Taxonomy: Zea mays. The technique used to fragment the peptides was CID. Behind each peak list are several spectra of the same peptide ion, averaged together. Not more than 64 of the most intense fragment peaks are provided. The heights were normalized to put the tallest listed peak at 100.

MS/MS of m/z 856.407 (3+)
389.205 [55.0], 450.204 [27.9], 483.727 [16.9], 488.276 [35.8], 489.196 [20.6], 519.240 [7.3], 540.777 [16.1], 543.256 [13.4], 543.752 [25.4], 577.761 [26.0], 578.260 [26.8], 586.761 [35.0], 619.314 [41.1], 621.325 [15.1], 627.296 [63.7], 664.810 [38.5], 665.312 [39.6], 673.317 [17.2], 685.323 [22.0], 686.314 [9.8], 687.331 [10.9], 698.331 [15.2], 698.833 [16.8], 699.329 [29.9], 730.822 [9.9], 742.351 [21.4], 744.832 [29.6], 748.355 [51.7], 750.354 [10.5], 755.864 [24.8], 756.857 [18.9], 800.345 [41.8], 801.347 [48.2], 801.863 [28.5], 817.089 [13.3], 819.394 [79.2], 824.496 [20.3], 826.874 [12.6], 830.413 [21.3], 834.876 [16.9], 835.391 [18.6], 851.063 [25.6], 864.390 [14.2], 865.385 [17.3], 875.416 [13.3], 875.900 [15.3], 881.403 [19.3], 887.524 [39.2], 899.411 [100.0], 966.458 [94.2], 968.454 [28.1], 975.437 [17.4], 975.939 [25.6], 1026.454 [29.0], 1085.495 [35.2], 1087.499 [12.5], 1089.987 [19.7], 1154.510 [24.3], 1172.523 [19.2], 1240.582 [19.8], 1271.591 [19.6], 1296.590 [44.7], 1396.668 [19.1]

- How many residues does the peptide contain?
  Residues: 22.

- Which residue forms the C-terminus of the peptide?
  It is lysine (K).

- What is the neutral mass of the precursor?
  Computed: 2566.199 Da. Method: (m/z − 1.00728) × 3.

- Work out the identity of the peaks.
  - 389.21: y3
- 488.28: y4
- 619.31: y5
- 748.36: y6
- 819.39: y7
- 966.46: y8
- 483.73: y8²⁺
- 1296.59: y11
- 698.33: y12²⁺
- 834.88: y14²⁺
- 489.20: b4
- 685.32: b6
- 800.35: b7
- 899.41: b8
- 450.20: b8²⁺
- 1085.50: b9
- 543.26: b9²⁺
- 1172.52: b10
- 586.76: b10²⁺
- 1271.59: b11
- 664.81: b12²⁺
- 744.83: b13²⁺
- 801.35: b14²⁺
- 1089.99: b19²⁺
- 875.42: y15-H2O²⁺
- 875.90: y15-NH3²⁺
- 881.40: b8-H2O
- 1154.51: b10-H2O
- 577.76: b10-H2O²⁺
- 627.30: b11-H2O²⁺
- 578.26: b10-H2O²⁺ iso1
- 665.31: b12²⁺ iso1
- 698.83: y12²⁺ iso1
- 835.39: y14²⁺ iso1

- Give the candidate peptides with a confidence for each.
  HYSTPVDVWSVGC(cam)IFAEMVNQK (prob. 99%)

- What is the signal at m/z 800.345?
  The peak at m/z 800.345 is assigned to b7, which represents the first 7 residues (HYSTPVD), charge 1+.